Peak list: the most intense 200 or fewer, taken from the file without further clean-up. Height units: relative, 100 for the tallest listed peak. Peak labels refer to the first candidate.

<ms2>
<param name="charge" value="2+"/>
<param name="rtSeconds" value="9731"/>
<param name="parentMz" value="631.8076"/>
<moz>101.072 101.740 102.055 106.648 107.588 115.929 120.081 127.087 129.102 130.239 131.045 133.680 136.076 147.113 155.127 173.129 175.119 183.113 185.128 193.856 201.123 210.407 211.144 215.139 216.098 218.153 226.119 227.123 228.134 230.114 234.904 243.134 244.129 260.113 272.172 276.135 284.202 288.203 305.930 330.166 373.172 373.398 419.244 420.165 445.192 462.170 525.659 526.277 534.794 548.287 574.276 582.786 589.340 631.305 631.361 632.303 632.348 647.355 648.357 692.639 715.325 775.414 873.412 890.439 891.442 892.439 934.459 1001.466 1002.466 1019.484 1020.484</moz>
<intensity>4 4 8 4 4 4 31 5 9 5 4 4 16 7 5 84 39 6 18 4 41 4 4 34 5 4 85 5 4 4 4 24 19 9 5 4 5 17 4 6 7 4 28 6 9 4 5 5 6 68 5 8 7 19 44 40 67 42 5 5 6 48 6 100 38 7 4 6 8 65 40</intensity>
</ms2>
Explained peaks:
101.072,Imm-Q
102.055,Imm-E
131.045,b1
175.119,y1
215.139,int(LE-CO)
226.119,b2-H2O
227.123,b2-H2O isotope
228.134,int(QV)
243.134,int(LE)
244.129,b2
288.203,y2
373.172,b3
419.244,y3
548.287,y4
647.355,y5
648.357,y5 isotope
715.325,b6
775.414,y6
873.412,y7-NH3
890.439,y7
891.442,y7 isotope
892.439,y7 2nd isotope
1001.466,y8-H2O
1002.466,y8-NH3
1019.484,y8
1020.484,y8 isotope
Interpretation: [+43.0058]-SLEDQVEMLR (0.99)
Molecular formula: C51H87N15O20S
Mass error: +2.7 ppm
Intensity explained: 57%
Protein match: Glucosidase 2 subunit beta (PRKCSH, P14314)
Protein's organism: Homo sapiens
Stretches of unproven order: none

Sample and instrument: Biological source: Homo sapiens. Sample conditions: material: cells; strain: 143B.TK- and its rho0 derivative (mixed); method: SILAC labelling, Q Exactive; silac mix: rho0 cells versus parental 143B.TK- cells. Digestion enzyme: trypsin. Tandem mass spectra were obtained by HCD.